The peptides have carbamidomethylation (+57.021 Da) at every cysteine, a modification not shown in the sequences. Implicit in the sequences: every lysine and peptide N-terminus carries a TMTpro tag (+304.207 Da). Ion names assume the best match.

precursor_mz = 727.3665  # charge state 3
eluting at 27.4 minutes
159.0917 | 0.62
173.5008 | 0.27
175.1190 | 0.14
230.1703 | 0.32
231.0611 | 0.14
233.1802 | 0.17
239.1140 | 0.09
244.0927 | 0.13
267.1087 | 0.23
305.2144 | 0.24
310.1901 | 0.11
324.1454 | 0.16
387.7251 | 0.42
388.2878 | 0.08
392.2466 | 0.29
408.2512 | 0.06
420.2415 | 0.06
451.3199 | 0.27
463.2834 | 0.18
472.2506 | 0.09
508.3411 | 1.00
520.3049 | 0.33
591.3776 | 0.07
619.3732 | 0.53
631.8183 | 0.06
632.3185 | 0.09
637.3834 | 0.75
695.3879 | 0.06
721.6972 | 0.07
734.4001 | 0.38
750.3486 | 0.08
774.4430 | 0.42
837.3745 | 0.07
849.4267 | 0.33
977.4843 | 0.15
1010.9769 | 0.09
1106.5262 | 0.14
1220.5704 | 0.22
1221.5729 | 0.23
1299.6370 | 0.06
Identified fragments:
451.3199,y_1 +K
508.3411,y_2 +G
637.3834,y_3 +E
774.4430,y_4 +H
387.7251,y_4 2+
392.2466,b_1 +S
463.2834,b_2 +A
520.3049,b_3 +G
619.3732,b_4 +V
734.4001,b_5 +D
849.4267,b_6 +D
977.4843,b_7 +Q
1106.5262,b_8 +E
1220.5704,b_9 +N
310.1901,y_3-H2O 2+
472.2506,y_5-NH3 2+
591.3776,a_4
721.6972,precursor-NH3 3+
231.0611,internal DD
239.1140,internal HE-CO
244.0927,internal DQ
267.1087,internal HE
324.1454,internal WH
159.0917,imm W
305.2144,intact tag
1221.5729,b_9 M+1
Best hit: SAGVDDQENWHEGK
Reliability: 99%
PTMs: only the fixed ones
Elemental formula: C81[13C]14H144N22[15N]4O32
Matched intensity: 83%
Bond coverage: 13 of 13
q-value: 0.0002
From protein: Cytosol aminopeptidase (Lap3, Q68FS4)
Neutral mass: 2179.078 Da
Order not shown by the fragments: none

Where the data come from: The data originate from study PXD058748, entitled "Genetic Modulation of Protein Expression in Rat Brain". Biological source: Rattus norvegicus. For digestion, trypsin was used. Instrument and fragmentation method: Orbitrap Fusion, HCD.